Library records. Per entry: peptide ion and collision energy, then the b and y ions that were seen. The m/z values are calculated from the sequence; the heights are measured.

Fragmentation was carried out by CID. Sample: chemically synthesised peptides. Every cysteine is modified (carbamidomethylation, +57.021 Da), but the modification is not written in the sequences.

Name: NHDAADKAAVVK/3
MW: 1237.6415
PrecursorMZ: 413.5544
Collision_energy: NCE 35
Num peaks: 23
147.113 17 y1
173.128 8 y3++
244.166 6 y5++
246.181 8 y2
252.109 19 b2
308.213 28 y6++
365.727 19 y7++
367.136 39 b3
376.670 11 b7++
401.245 17 y8++
416.287 3 y4
436.764 47 y9++
438.173 8 b4
447.707 17 b9++
487.324 61 y5
494.277 100 y10++
497.241 42 b10++
509.210 19 b5
546.775 19 b11++
562.807 28 y11++
615.419 6 y6
624.237 22 b6
752.332 3 b7

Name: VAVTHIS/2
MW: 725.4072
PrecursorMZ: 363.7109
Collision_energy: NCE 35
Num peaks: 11
171.113 42 b2
219.134 2 y2
270.181 6 b3
278.658 3 y5++
311.190 6 b6++
356.193 2 y3
457.241 18 y4
508.288 3 b5
556.309 100 y5
621.372 4 b6
627.346 15 y6

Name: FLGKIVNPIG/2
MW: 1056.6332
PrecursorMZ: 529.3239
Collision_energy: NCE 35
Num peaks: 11
261.160 8 b2
286.176 17 y3
400.219 23 y4
435.266 71 b8++
446.276 2 b4
491.808 100 b9++
499.287 3 y5
559.360 5 b5
658.429 28 b6
772.472 31 b7
797.488 20 y8

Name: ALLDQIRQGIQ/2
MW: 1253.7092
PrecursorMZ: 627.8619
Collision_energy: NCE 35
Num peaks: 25
185.128 3 b2
260.160 8 y2
298.213 5 b3
317.182 5 y3
357.716 13 y6++
413.239 7 b4
421.746 4 y7++
445.241 24 y4
469.775 8 b8++
479.259 8 y8++
498.285 30 b9++
535.801 40 y9++
541.298 47 b5
554.827 49 b10++
592.343 8 y10++
601.342 100 y5
654.382 36 b6
714.426 34 y6
810.483 37 b7
842.484 17 y7
938.542 19 b8
957.511 20 y8
995.563 26 b9
1070.595 5 y9
1108.647 92 b10

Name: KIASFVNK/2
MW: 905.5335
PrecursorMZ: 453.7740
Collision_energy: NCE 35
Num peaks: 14
147.113 2 y1
242.186 10 b2
261.156 4 y2
313.223 2 b3
360.224 1 y3
389.727 2 y7++
400.255 1 b4
507.293 2 y4
547.324 2 b5
594.325 8 y5
646.392 10 b6
665.362 95 y6
760.435 7 b7
778.446 100 y7

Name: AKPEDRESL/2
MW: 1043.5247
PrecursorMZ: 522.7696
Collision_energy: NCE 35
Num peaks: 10
200.139 17 b2
413.706 2 b7++
423.204 44 y7++
457.222 3 b8++
487.251 3 y8++
504.278 5 y4
541.262 3 b5
619.305 3 y5
748.347 2 y6
845.400 100 y7

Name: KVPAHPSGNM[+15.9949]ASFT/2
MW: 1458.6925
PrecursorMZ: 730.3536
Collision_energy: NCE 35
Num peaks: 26
228.171 3 b2
267.134 2 y2
396.261 4 b4
518.256 2 b10++
532.727 1 y10++
533.319 43 b5
553.774 12 b11++
572.238 2 y5
597.290 30 b12++
616.772 25 y12++
630.372 6 b6
666.306 5 y13++
670.824 100 b13++
686.281 2 y6
717.404 2 b7
774.426 2 b8
830.335 2 y8
888.469 3 b9
927.388 59 y9
1035.504 5 b10
1064.447 8 y10
1106.541 6 b11
1135.484 1 y11
1193.573 4 b12
1232.536 39 y12
1331.605 2 y13

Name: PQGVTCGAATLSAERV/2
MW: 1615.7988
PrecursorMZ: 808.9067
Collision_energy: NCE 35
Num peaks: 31
226.119 1 b2
274.187 5 y2
283.140 10 b3
382.208 27 b4
403.230 6 y3
474.267 18 y4
483.256 7 b5
561.299 58 y5
567.782 2 y11++
618.306 3 y12++
643.287 9 b6
674.383 34 y6
696.351 3 y14++
700.308 5 b7
750.367 75 b15++
760.380 26 y15++
771.345 16 b8
775.431 44 y7
842.383 12 b9
846.468 47 y8
917.505 17 y9
943.430 6 b10
974.527 56 y10
1056.514 8 b11
1134.557 51 y11
1143.546 3 b12
1214.583 1 b13
1235.605 100 y12
1334.673 8 y13
1343.626 8 b14
1391.695 59 y14

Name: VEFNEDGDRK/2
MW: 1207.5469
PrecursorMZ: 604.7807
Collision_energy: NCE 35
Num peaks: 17
229.118 11 b2
303.214 24 y2
376.187 3 b3
417.191 4 y7++
475.262 29 y4
490.725 100 y8++
531.728 2 b9++
555.247 15 y9++
590.289 16 y5
619.272 3 b5
719.332 11 y6
734.299 11 b6
833.375 17 y7
906.348 13 b8
980.443 28 y8
1062.449 5 b9
1109.486 1 y9

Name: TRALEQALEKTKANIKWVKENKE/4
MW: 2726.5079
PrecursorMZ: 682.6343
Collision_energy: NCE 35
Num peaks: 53
258.156 5 b2
276.155 2 y2
311.499 5 y7+++
373.706 15 y6++
385.711 7 b7++
390.198 7 y3
414.566 5 b11+++
442.277 7 b4
457.265 2 b12+++
466.745 12 y7++
519.241 7 y4
530.793 7 y8++
556.653 5 b15+++
571.320 17 b5
572.665 12 y14+++
587.335 7 y9++
599.351 100 b16+++
615.679 5 y15+++
621.346 15 b11++
644.356 12 y10++
647.336 37 y5
653.374 12 y16+++
661.378 34 b17+++
694.400 20 b18+++
699.378 17 b6
719.739 10 y18+++
720.912 20 b13++
737.099 17 b19+++
743.922 10 y12++
746.404 20 y6
762.753 12 y19+++
770.416 44 b7
777.934 15 b14++
780.113 34 b20+++
794.446 29 y13++
800.448 10 y20+++
818.127 24 b21+++
824.127 17 y21+++
834.476 51 b15++
858.494 24 y14++
860.826 41 b22+++
876.161 10 y22+++
883.500 22 b8
898.523 32 b16++
923.015 22 y15++
932.484 41 y7
979.557 12 y16++
991.563 5 b17++
1012.542 24 b9
1015.076 7 y17++
1041.097 5 b18++
1060.579 7 y8
1140.637 7 b10

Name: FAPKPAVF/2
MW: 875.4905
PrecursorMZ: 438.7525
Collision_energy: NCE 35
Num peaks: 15
166.086 34 y1
219.113 39 b2
222.634 2 b4++
265.155 5 y2
306.679 1 b6++
316.166 2 b3
329.700 100 y6++
356.213 30 b7++
365.218 47 y7++
433.245 3 y4
561.340 1 y5
612.350 5 b6
658.392 88 y6
711.419 55 b7
729.429 2 y7